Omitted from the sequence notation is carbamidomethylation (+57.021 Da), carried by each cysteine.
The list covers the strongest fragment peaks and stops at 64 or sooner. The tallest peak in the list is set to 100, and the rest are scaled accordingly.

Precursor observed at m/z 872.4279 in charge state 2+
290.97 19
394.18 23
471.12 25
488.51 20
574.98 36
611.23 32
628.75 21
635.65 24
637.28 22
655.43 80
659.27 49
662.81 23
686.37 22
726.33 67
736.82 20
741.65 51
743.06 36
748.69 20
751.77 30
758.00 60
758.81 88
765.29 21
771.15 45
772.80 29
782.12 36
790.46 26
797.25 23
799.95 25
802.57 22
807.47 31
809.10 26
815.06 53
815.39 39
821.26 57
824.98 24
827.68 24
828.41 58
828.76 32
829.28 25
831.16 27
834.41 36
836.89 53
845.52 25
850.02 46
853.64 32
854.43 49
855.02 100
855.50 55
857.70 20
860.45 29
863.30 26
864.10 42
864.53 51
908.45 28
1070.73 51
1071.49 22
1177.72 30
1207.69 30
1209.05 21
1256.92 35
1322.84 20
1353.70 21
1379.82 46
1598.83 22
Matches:
- [Acetyl]-ANHGDGNKYASVNLNK	probable
Modifications: acetylation on the N-terminus; Formula: C73H114N24O26; Monoisotopic mass: 1742.8336 Da; Precursor mass error: +4.4 ppm; Share of listed intensity explained: 11%; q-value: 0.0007; Precursor neutral mass: 1742.841 Da; Residues whose order the peaks leave open: A1-H3, G6-K8, Y9-A10, S11-V12, N13-K16
Peaks accounted for: 488.51 is y4; 908.45 is y8; 1070.73 is b10; 1207.69 is y11; 1256.92 is b12; 1322.84 is y12; 1353.70 is b13-NH3; 1379.82 is y13

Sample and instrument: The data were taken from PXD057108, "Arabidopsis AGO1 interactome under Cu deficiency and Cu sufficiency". Source species: Arabidopsis thaliana. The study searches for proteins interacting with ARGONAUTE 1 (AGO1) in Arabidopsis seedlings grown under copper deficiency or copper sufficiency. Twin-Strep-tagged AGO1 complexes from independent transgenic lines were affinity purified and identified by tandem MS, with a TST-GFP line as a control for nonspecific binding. Seedlings grown 12 days on Cu-sufficient or Cu-deficient plates; TST-AGO1 complexes purified on Strep-Tactin XT; short SDS-PAGE, in-gel trypsin digestion, C18 desalting; nanoLC C18 60 min gradient, Orbitrap Fusion positive DDA Top50 with CID ion-trap MS/MS. The peptides come from proteins digested with trypsin. The spectra come from Orbitrap Fusion, and fragmentation was by CID. Fragment m/z values are accurate only to about 0.5.